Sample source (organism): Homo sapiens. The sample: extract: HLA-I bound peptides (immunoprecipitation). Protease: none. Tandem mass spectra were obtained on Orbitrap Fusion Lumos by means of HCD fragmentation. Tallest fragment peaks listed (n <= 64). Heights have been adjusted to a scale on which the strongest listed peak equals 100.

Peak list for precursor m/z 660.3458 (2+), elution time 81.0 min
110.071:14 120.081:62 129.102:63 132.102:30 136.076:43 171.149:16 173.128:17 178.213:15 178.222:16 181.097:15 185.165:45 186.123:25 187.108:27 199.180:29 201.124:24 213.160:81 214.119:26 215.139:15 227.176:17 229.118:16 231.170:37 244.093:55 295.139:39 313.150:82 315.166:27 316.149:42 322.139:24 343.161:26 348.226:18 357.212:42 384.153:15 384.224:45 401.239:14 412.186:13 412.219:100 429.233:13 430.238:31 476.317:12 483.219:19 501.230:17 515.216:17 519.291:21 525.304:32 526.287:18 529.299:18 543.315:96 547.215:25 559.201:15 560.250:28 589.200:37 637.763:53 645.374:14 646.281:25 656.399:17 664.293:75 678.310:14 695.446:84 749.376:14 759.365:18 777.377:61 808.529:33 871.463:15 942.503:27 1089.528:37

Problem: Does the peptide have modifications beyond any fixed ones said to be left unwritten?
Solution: No, nothing to report.

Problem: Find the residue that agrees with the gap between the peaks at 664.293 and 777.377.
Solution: gap=113.084; residue=leucine or isoleucine (L/I); residue mass=113.084

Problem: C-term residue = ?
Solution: Leucine or isoleucine, written L/I.

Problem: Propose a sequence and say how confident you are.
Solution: AGDVSAYIPTNVI
How sure: 99%

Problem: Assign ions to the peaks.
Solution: 412.219 -> int. PTNV; 543.315 -> y5; 313.150 -> int. PTN; 213.160 -> y2-H2O; 664.293 -> b7; 777.377 -> b8; 244.093 -> b3; 136.076 -> imm(Y); 295.139 -> int. PTN-H2O; 1089.528 -> b11; 231.170 -> y2; 525.304 -> y5-H2O; 132.102 -> y1; 315.166 -> a4; 343.161 -> b4; 646.281 -> b7-H2O; 322.139 -> int. SAY; 483.219 -> b6-H2O; 526.287 -> y5-NH3; 759.365 -> b8-H2O; 656.399 -> y6; 501.230 -> b6; 429.233 -> y4-NH3; 412.186 -> b5-H2O

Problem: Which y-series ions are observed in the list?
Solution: y1, y2, y5 and y6.

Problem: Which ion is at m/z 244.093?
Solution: Assignment for m/z 244.093: b3, i.e. the first 3 residues (AGD), charge 1+.

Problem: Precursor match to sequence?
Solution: With a calculated m/z of 660.3457, the error comes to +0.1 ppm.